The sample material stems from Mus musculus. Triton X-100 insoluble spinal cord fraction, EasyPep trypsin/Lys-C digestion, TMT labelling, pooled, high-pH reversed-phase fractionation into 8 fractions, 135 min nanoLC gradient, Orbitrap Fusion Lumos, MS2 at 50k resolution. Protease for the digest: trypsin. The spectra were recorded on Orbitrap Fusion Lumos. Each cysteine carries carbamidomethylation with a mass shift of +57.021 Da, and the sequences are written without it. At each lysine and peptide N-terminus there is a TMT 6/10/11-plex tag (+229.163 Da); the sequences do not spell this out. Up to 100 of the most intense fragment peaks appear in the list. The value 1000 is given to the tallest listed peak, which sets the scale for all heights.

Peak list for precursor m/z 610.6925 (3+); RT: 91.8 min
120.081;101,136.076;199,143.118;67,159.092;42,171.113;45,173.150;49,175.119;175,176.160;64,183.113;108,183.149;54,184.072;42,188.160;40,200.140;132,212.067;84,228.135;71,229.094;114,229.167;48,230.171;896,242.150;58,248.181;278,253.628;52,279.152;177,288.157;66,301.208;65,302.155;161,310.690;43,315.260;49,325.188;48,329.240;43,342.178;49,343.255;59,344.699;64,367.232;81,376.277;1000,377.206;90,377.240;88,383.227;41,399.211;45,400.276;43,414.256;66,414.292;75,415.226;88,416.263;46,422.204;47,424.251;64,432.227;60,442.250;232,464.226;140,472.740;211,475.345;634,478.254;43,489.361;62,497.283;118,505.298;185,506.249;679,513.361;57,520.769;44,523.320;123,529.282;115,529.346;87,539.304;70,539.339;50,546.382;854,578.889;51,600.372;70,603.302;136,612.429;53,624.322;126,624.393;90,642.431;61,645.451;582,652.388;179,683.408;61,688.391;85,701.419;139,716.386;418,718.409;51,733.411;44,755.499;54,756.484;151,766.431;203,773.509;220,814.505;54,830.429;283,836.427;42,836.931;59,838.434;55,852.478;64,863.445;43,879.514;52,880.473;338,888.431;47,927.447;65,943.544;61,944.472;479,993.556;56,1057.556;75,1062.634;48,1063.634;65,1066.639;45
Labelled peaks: 376.28 = y1 +K; 475.35 = y2 +V; 546.38 = y3 +A; 645.45 = y4 +V; 773.51 = y5 +Q; 377.21 = b1 +M[+15.9949]; 506.25 = b2 +E; 603.30 = b3 +P; 716.39 = b4 +L; 830.43 = b5 +N; 944.47 = b6 +N; 1057.56 = b7 +L; 756.48 = y5-17; 442.25 = b2-64; 539.30 = b3-64; 652.39 = b4-64; 766.43 = b5-64; 880.47 = b6-64; 927.45 = b6-17; 993.56 = b7-64; 478.25 = a2; 688.39 = a4; 143.12 = internal VA-28; 171.11 = internal VA; 200.14 = internal LN-28; 228.14 = internal LN; 229.09 = internal NN; 242.15 = internal LQ; 325.19 = internal PLN; 342.18 = internal LNN; 230.17 = intact tag
Proposed sequence: M[+15.9949]EPLNNLQVAVK
Conf.: confident
Theoretical neutral mass: 1829.0487 Da
Precursor error: +3.8 ppm
Matched intensity: 61%
Bonds covered: 11 of 11
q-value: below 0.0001